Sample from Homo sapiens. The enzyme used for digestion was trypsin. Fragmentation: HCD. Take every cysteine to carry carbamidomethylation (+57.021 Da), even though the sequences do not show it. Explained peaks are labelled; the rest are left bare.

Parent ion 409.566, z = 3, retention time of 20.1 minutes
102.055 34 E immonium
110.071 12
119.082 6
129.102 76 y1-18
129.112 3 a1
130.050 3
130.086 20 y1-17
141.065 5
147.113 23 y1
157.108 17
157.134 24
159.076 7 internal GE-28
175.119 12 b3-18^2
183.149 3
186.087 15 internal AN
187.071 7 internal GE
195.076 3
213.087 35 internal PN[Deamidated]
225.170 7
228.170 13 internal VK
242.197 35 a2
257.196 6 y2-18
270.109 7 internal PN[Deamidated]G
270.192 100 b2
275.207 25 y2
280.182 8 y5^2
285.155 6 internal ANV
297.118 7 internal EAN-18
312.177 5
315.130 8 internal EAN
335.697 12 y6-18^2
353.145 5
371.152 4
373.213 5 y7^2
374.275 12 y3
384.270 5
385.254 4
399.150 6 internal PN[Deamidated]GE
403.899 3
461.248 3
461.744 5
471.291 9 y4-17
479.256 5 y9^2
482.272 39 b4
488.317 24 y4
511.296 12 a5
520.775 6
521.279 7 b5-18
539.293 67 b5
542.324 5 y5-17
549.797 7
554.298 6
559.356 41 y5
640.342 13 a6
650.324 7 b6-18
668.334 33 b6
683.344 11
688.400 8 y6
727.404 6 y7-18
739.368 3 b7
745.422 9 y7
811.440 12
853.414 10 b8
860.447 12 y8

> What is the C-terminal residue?
Lysine, K.

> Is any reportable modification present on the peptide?
Yes, list deamidation on N4.

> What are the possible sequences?
RIPN[Deamidated]GEANVKK
Est. probability: 99%